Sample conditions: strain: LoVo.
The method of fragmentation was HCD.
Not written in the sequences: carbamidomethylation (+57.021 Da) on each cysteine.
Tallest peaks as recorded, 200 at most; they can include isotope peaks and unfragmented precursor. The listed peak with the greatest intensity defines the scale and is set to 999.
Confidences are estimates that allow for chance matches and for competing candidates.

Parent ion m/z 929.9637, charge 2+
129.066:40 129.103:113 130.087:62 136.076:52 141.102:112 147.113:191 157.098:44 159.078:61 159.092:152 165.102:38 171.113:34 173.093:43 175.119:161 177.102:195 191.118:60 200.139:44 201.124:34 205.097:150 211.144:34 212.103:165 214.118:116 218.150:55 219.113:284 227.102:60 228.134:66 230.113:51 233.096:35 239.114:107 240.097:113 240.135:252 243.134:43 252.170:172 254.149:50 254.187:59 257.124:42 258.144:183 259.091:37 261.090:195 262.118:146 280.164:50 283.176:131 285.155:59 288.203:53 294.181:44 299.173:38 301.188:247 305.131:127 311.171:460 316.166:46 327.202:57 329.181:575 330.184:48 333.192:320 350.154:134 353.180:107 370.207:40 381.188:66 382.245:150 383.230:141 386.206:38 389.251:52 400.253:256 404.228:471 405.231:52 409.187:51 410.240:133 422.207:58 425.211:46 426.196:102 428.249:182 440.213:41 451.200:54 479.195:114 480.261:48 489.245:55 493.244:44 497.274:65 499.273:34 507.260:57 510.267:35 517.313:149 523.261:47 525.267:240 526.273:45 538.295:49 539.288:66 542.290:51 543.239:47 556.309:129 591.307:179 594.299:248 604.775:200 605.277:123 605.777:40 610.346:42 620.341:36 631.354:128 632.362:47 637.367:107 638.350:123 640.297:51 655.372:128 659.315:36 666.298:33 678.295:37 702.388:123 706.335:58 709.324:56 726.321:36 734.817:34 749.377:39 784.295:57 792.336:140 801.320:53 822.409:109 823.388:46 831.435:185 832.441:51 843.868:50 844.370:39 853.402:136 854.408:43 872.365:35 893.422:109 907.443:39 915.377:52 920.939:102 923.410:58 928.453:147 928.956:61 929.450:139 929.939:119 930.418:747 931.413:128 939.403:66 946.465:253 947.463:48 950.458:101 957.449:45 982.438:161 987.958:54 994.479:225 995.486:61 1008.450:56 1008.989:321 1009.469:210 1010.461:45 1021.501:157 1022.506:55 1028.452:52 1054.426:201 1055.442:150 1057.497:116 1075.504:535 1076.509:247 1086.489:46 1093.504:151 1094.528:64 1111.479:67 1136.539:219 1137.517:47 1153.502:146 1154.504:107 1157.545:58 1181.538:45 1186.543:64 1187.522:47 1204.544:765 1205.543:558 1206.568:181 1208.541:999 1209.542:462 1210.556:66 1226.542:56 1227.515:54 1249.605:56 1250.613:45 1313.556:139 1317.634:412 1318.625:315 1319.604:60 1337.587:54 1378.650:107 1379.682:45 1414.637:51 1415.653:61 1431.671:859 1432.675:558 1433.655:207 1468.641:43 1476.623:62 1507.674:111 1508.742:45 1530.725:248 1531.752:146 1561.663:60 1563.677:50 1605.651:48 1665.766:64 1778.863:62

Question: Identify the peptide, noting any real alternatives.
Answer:
* VGTAVNLEEDEANIAWK | very high, 99%

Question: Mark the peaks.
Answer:
147.113 y1
333.192 y2
404.228 y3
517.313 y4
631.354 y5
702.388 y6
831.435 y7
946.465 y8
1075.504 y9
1204.544 y10
1317.634 y11
659.315 y11++
1431.671 y12
157.098 b2
258.144 b3
329.181 b4
428.249 b5
542.290 b6
655.372 b7
130.087 y1-NH3
316.166 y2-NH3
1057.497 y9-H2O
1186.543 y10-H2O
1187.522 y10-NH3
1414.637 y12-NH3
240.135 b3-H2O
311.171 b4-H2O
410.240 b5-H2O
525.267 b6-NH3
637.367 b7-H2O
638.350 b7-NH3
129.103 a2
301.188 a4
400.253 a5
159.078 internal GT
171.113 internal AV
173.093 internal TA
200.139 internal NL-CO
212.103 internal GTA-H2O
214.118 internal VN
228.134 internal NL
230.113 internal GTA
243.134 internal LE
259.091 internal EE
285.155 internal AVN
299.173 internal ANI
327.202 internal VNL
370.207 internal ANIA
159.092 imm. W
330.184 b4 isotope
405.231 y3 isotope
526.273 b6-NH3 isotope
632.362 y5 isotope
832.441 y7 isotope
947.463 y8 isotope
1076.509 y9 isotope
1205.543 y10 isotope
1432.675 y12 isotope

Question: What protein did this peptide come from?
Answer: Mediator of RNA polymerase II transcription subunit 13 (MED13, Q9UHV7), residues 600 to 616.

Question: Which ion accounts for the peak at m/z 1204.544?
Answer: The peak at m/z 1204.544 is the ion y10, which here means the last 10 residues (EEDEANIAWK), charge 1+.

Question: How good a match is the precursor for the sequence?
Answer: Referenced to the computed m/z of 929.9627, the error is +1.1 ppm.